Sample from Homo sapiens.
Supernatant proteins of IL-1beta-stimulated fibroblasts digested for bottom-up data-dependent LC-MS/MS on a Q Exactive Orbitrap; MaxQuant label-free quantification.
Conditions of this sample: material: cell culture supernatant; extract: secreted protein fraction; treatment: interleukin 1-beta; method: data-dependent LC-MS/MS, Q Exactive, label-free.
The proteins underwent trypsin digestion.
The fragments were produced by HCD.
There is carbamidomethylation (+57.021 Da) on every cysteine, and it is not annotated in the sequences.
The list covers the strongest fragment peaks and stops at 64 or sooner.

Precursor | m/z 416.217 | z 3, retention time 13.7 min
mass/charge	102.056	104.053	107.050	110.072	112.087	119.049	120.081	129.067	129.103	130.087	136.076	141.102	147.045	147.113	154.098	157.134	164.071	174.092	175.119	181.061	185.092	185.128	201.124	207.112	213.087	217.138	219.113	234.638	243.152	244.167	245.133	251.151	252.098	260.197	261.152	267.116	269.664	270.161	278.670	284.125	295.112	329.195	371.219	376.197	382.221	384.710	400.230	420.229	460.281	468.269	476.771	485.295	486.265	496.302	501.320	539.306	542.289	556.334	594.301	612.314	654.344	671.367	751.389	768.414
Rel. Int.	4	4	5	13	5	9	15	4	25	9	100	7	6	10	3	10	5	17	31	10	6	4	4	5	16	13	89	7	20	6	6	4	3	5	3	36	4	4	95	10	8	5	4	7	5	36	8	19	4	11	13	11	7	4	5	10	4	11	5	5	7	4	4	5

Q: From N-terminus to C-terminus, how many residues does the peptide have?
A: Residues: 11.

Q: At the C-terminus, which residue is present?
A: R, that is, arginine.

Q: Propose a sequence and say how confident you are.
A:
* YMLAPDAPGRR	99%

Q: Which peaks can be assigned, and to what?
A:
y1	175.119
y4	485.295
y4²⁺	243.152
y5	556.334
y5²⁺	278.670
y6	671.367
y7	768.414
y7²⁺	384.710
y8²⁺	420.229
y9²⁺	476.771
y10²⁺	542.289
b2	295.112
y3-NH3	371.219
y4-NH3	468.269
y4-NH3²⁺	234.638
y5-NH3	539.306
y7-NH3	751.389
y7-NH3²⁺	376.197
a2	267.116
internal LA-CO	157.134
internal PD-CO	185.092
internal LA	185.128
internal PD	213.087
internal ML-CO	217.138
internal ML	245.133
internal APD	284.125
internal APGR	382.221
internal PDAPGR	594.301
imm M	104.053
imm R-NH3	112.087
imm Y	136.076

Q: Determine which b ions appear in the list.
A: b2.

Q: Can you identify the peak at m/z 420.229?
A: The peak at m/z 420.229 is the ion y8²⁺, which here means the last 8 residues (APDAPGRR), charge 2+.

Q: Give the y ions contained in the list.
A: y1, y4, y5, y6, y7, y8, y9 and y10.

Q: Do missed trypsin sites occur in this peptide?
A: 1, located after R10.